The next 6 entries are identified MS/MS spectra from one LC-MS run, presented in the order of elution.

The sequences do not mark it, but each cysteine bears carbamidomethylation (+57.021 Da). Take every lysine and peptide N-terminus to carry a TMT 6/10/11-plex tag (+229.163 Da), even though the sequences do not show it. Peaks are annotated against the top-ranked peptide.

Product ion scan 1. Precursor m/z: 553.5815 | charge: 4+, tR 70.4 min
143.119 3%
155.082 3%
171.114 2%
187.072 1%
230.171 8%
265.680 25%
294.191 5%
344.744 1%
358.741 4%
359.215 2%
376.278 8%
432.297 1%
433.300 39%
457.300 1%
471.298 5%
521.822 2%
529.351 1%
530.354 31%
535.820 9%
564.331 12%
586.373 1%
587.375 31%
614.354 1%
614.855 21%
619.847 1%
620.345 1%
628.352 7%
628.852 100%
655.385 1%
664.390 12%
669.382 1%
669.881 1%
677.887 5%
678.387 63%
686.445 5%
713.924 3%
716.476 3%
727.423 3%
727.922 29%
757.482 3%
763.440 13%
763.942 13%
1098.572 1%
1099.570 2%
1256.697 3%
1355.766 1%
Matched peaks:
* 376.28 = y1
* 433.30 = y2
* 530.35 = y3
* 265.68 = y3^2
* 587.38 = y4
* 294.19 = y4^2
* 686.45 = y5
* 757.48 = y6
* 359.22 = b1
* 716.48 = b2
* 358.74 = b2^2
* 471.30 = b4^2
* 535.82 = b5^2
* 564.33 = b6^2
* 1256.70 = b7
* 628.85 = b7^2
* 1355.77 = b8
* 678.39 = b8^2
* 727.92 = b9^2
* 763.44 = b10^2
* 619.85 = b7-18^2
* 620.35 = b7-17^2
* 669.38 = b8-18^2
* 143.12 = int VA-28
* 155.08 = int GP
* 171.11 = int VA
* 187.07 = int EG
* 230.17 = cleaved tag
* 669.88 = b8-18^2 13C
* 763.94 = b10^2 13C
Best hit: EKPQEGEVVAVGPGK (almost certain, 99%)
Bond coverage: 13 of 14; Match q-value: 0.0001; From protein: Co-chaperonin GroES (groES, B8FNT6); Neutral mass: 2210.297 Da

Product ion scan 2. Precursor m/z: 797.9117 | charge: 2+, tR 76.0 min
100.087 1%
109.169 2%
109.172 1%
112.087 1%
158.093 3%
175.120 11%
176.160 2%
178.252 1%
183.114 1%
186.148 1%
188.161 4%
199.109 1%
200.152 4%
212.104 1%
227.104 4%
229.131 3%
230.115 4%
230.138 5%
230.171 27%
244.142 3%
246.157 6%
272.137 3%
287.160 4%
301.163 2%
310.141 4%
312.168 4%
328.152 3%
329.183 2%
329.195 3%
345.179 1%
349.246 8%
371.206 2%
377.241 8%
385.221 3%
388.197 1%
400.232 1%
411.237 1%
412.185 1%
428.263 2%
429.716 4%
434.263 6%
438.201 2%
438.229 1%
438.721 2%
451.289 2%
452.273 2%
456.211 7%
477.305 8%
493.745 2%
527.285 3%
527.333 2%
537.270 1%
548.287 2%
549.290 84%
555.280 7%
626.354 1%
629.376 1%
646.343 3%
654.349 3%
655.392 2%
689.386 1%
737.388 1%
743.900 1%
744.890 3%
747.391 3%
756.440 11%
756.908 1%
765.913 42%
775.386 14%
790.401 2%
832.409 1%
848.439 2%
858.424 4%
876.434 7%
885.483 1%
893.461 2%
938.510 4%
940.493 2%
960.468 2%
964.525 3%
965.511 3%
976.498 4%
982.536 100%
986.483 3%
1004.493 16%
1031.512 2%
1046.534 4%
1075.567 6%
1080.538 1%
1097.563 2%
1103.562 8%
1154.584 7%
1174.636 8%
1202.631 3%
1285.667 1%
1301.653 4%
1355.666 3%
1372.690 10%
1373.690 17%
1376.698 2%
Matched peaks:
* 175.12 = y1
* 246.16 = y2
* 1046.53 = y9
* 377.24 = b1
* 434.26 = b2
* 549.29 = b3
* 646.34 = b4
* 775.39 = b5
* 876.43 = b6
* 1004.49 = b7
* 1103.56 = b8
* 1202.63 = b9
* 158.09 = y1-17
* 229.13 = y2-17
* 329.20 = y3-64
* 428.26 = y4-64
* 527.33 = y5-64
* 655.39 = y6-64
* 756.44 = y7-64
* 885.48 = y8-64
* 982.54 = y9-64
* 1097.56 = y10-64
* 1154.58 = y11-64
* 858.42 = b6-18
* 986.48 = b7-18
* 1285.67 = b10-64
* 349.25 = a1
* 747.39 = a5
* 848.44 = a6
* 976.50 = a7
* 1075.57 = a8
* 1174.64 = a9
* 765.91 = prec-64^2
* 310.14 = int PET-18
* 328.15 = int PET
* 329.18 = int TQV
* 456.21 = int PETQ
* 555.28 = int PETQV
* 654.35 = int PETQVV
* 112.09 = R-17 immonium
* 230.17 = cleaved tag
Best hit: FGDPETQVVM(ox)AR (almost certain, 99%)
Bond coverage: 11 of 11; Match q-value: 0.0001; From protein: Phosphoribosylamine--glycine ligase (purD, B8FP07); Neutral mass: 1593.809 Da

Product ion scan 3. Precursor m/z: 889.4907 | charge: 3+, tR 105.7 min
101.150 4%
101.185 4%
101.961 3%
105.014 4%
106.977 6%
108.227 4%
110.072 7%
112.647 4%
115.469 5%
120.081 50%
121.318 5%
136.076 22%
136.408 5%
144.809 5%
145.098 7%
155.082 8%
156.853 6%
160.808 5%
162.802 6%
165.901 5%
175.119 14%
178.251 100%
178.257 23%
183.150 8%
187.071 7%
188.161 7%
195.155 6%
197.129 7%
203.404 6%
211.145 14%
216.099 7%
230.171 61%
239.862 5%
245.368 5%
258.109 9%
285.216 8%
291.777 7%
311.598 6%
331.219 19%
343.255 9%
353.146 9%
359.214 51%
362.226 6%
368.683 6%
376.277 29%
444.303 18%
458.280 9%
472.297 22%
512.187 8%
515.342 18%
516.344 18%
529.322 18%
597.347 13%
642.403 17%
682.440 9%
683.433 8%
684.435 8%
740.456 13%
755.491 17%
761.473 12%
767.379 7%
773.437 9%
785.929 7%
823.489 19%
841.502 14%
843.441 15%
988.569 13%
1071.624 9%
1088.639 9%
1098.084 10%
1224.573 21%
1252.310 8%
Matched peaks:
* 376.28 = y1
* 761.47 = y6
* 597.35 = y9^2
* 785.93 = y12^2
* 843.44 = y13^2
* 1098.08 = y18^2
* 359.21 = b1
* 472.30 = b2
* 682.44 = b4
* 331.22 = a1
* 444.30 = a2
* 216.10 = int GTG
* 120.08 = F immonium
* 136.08 = Y immonium
* 230.17 = cleaved tag
Best hit: EIPIIADDYVDREFGTGAVK (highly likely, 90%)
Bond coverage: 8 of 19; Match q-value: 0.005; From protein: Valine--tRNA ligase (valS, B8FVG4); Neutral mass: 2665.450 Da

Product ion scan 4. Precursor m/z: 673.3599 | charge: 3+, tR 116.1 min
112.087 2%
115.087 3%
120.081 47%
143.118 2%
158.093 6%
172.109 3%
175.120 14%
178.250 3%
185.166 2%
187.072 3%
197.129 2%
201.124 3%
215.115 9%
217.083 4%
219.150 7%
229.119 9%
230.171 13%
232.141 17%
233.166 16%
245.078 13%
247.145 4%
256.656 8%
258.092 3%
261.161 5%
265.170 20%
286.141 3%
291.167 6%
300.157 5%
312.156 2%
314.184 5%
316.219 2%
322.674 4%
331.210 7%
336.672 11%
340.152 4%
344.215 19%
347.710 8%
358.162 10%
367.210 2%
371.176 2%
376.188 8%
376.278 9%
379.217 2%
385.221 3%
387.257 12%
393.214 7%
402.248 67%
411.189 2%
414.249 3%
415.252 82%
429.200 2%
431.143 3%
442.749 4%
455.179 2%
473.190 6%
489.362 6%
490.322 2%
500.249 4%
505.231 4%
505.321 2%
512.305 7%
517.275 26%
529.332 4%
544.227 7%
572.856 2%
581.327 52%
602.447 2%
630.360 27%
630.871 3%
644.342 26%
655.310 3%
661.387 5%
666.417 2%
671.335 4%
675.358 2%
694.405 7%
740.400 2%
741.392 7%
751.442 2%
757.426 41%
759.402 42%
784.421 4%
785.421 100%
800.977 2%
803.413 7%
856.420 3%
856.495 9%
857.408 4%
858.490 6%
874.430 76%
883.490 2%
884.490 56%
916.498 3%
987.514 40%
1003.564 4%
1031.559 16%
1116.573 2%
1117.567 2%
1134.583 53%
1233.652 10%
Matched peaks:
* 175.12 = y1
* 232.14 = y2
* 331.21 = y3
* 402.25 = y4
* 517.28 = y5
* 630.36 = y6
* 759.40 = y7
* 874.43 = y8
* 987.51 = y9
* 1134.58 = y10
* 1233.65 = y11
* 344.22 = b1
* 415.25 = b2
* 512.31 = b3
* 785.42 = b5
* 884.49 = b6
* 1031.56 = b7
* 158.09 = y1-17
* 215.12 = y2-17
* 314.18 = y3-17
* 385.22 = y4-17
* 500.25 = y5-17
* 741.39 = y7-18
* 856.42 = y8-18
* 857.41 = y8-17
* 1116.57 = y10-18
* 1117.57 = y10-17
* 655.31 = b4-17
* 316.22 = a1
* 387.26 = a2
* 757.43 = a5
* 856.50 = a6
* 1003.56 = a7
* 187.07 = int DA
* 201.12 = int ID-28
* 217.08 = int DE-28
* 219.15 = int VF-28
* 229.12 = int ID
* 233.17 = int FI-28
* 245.08 = int DE
* 247.15 = int VF
* 258.09 = int PC
* 261.16 = int FI
* 286.14 = int DAV
* 300.16 = int IDA
* 340.15 = int IDE-18
* 358.16 = int IDE
* 371.18 = int PCI
* 376.19 = int FID
* 429.20 = int EIDA
* 473.19 = int DEID
* 505.23 = int FIDE
* 112.09 = R-17 immonium
* 120.08 = F immonium
* 230.17 = cleaved tag
Best hit: NAPCIVFIDEIDAVGR (almost certain, 99%)
Bond coverage: 14 of 15; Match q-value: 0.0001; From protein: ATP-dependent zinc metalloprotease FtsH (ftsH, B8FZD0); Neutral mass: 2017.058 Da

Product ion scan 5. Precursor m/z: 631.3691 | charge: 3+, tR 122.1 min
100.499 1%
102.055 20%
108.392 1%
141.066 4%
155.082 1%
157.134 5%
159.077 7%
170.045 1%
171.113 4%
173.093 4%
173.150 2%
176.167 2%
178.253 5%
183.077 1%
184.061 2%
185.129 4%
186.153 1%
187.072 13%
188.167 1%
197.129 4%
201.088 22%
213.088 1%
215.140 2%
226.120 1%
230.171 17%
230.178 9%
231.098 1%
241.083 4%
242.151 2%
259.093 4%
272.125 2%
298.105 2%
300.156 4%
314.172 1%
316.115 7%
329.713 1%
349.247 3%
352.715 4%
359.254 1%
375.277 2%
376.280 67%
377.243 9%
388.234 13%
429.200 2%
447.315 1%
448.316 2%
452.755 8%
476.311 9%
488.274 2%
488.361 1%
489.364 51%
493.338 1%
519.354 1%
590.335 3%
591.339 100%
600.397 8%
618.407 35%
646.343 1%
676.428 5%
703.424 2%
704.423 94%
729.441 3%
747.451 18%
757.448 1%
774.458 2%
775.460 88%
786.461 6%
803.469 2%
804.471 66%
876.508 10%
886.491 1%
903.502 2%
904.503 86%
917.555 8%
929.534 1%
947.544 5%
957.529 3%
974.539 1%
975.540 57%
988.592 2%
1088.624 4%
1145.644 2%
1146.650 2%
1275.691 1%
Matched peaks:
* 376.28 = y1
* 489.36 = y2
* 618.41 = y3
* 747.45 = y4
* 804.47 = y5
* 917.56 = y6
* 988.59 = y7
* 377.24 = b1
* 476.31 = b2
* 591.34 = b3
* 704.42 = b4
* 775.46 = b5
* 904.50 = b6
* 975.54 = b7
* 1088.62 = b8
* 1145.64 = b9
* 359.25 = y1-17
* 600.40 = y3-18
* 729.44 = y4-18
* 786.46 = y5-18
* 757.45 = b5-18
* 886.49 = b6-18
* 957.53 = b7-18
* 349.25 = a1
* 448.32 = a2
* 676.43 = a4
* 876.51 = a6
* 947.54 = a7
* 157.13 = int IA-28
* 159.08 = int GE-28
* 171.11 = int LG
* 173.09 = int AE-28
* 183.08 = int AE-18
* 185.13 = int IA
* 187.07 = int GE
* 201.09 = int AE
* 231.10 = int EE-28
* 241.08 = int EE-18
* 242.15 = int ALG
* 259.09 = int EE
* 272.13 = int AEA
* 298.11 = int GEE-18
* 300.16 = int DIA
* 314.17 = int IAE
* 316.12 = int GEE
* 429.20 = int DIAE
* 102.06 = E immonium
* 230.17 = cleaved tag
* 1146.65 = b9 13C
Best hit: FVDIAEALGEEIK (almost certain, 99%)
Bond coverage: 12 of 12; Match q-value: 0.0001; From protein: Iron-containing alcohol dehydrogenase (Dhaf_0514, B8FUT5); Neutral mass: 1891.085 Da

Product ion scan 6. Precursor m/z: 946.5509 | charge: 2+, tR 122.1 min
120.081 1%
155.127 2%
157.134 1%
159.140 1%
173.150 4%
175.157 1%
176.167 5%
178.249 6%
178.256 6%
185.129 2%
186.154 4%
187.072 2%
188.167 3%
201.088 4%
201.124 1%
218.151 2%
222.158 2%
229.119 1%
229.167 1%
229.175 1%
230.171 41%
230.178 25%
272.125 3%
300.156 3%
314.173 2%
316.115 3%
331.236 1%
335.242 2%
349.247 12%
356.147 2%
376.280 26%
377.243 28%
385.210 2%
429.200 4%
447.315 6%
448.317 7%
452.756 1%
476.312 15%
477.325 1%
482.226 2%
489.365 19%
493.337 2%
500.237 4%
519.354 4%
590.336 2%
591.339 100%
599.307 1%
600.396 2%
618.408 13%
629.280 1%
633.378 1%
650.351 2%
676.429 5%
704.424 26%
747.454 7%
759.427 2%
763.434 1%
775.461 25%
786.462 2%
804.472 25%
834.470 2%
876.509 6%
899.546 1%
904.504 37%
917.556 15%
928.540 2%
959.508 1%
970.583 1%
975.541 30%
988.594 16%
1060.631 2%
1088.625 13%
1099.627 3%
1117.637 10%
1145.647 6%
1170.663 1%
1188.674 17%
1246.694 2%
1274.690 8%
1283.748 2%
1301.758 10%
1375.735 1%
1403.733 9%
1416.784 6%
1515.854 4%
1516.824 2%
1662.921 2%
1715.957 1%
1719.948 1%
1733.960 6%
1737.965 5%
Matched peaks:
* 376.28 = y1
* 489.37 = y2
* 618.41 = y3
* 747.45 = y4
* 804.47 = y5
* 917.56 = y6
* 988.59 = y7
* 1117.64 = y8
* 1188.67 = y9
* 1301.76 = y10
* 1416.78 = y11
* 1515.85 = y12
* 377.24 = b1
* 476.31 = b2
* 591.34 = b3
* 704.42 = b4
* 775.46 = b5
* 904.50 = b6
* 975.54 = b7
* 1088.63 = b8
* 1145.65 = b9
* 1274.69 = b10
* 1403.73 = b11
* 1516.82 = b12
* 600.40 = y3-18
* 786.46 = y5-18
* 899.55 = y6-18
* 970.58 = y7-18
* 1099.63 = y8-18
* 1170.66 = y9-18
* 1283.75 = y10-18
* 349.25 = a1
* 448.32 = a2
* 676.43 = a4
* 876.51 = a6
* 1060.63 = a8
* 1246.69 = a10
* 1375.74 = a11
* 157.13 = int IA-28
* 185.13 = int IA
* 187.07 = int GE
* 201.09 = int AE
* 201.12 = int DI-28
* 229.12 = int DI
* 272.13 = int AEA
* 300.16 = int DIA
* 314.17 = int IAE
* 316.12 = int GEE
* 385.21 = int IAEA
* 429.20 = int DIAE
* 120.08 = F immonium
* 230.17 = cleaved tag
Best hit: FVDIAEALGEEIK (almost certain, 99%)
Bond coverage: 12 of 12; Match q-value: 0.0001; From protein: Iron-containing alcohol dehydrogenase (Dhaf_0514, B8FUT5); Neutral mass: 1891.087 Da

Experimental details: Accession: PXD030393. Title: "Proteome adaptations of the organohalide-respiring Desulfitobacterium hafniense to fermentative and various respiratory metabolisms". The origin of the sample is Desulfitobacterium hafniense DCB-2. Conditions of this sample: strain: DCB-2; material: cells; extract: OFF-Gel peptide fraction; fraction: 01. Digestion enzyme: trypsin. Instrument used: Orbitrap Fusion Lumos. Fragmentation used: HCD.